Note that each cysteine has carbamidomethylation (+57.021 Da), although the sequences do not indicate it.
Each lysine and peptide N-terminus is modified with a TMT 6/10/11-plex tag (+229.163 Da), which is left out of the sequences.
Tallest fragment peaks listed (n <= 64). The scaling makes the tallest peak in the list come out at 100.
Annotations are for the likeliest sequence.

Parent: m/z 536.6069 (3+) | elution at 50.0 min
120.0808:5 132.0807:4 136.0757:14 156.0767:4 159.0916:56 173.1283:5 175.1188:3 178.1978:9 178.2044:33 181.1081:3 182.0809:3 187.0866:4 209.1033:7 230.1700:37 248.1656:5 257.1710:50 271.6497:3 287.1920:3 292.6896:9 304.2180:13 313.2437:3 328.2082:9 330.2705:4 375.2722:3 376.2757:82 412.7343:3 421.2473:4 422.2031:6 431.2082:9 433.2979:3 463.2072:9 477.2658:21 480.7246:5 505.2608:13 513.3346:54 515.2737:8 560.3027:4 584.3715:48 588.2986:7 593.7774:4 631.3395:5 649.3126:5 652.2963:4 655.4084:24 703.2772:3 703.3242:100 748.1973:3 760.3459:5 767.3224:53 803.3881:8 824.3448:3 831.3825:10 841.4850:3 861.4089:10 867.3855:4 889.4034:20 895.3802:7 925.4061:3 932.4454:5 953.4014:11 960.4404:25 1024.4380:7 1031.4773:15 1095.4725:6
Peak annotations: y1 +K = 376.2757, y2 +H = 513.3346, y2(2+) = 257.1710, y3 +A = 584.3715, y3(2+) = 292.6896, y4 +A = 655.4084, y4(2+) = 328.2082, y5 +W = 841.4850, y5(2+) = 421.2473, b1 +G = 287.1920, b2 +W[Dioxidation] = 505.2608, b3 +M[Oxidation] = 652.2963, b4 +D = 767.3224, b5 +W = 953.4014, b6 +A = 1024.4380, b7 +A = 1095.4725, y5-17(2+) = 412.7343, b3-64 = 588.2986, b4-64 = 703.3242, b5-64 = 889.4034, b6-64 = 960.4404, b7-64 = 1031.4773, a2 = 477.2658, a5 = 925.4061, prec-64(3+) = 515.2737, int. AH-28 = 181.1081, int. AH = 209.1033, imm W = 159.0916, intact tag = 230.1700
Plausible peptides: {"GW[Dioxidation]M[Oxidation]DWAAHK": "fairly high, 90%"}
Molecular formula: C67[13C]8H108N16[15N]2O19S | Calculated mass: 1606.7968 Da | Precursor mass error: +1.3 ppm | Backbone bonds with an ion: 8 of 8 | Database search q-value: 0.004 | Residues whose order the peaks leave open: none

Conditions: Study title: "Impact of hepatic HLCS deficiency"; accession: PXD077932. Biological source: Mus musculus. Recorded for this sample: run type: fraction series; material: liver; genotype: Hlcs floxed; time: 24 h fasted; tmt mix: eGFP-injected control and iCre-injected Hlcs liver knockout; fraction: 9. Digestion protease: trypsin. MS/MS on Orbitrap Fusion Lumos, fragmentation by HCD.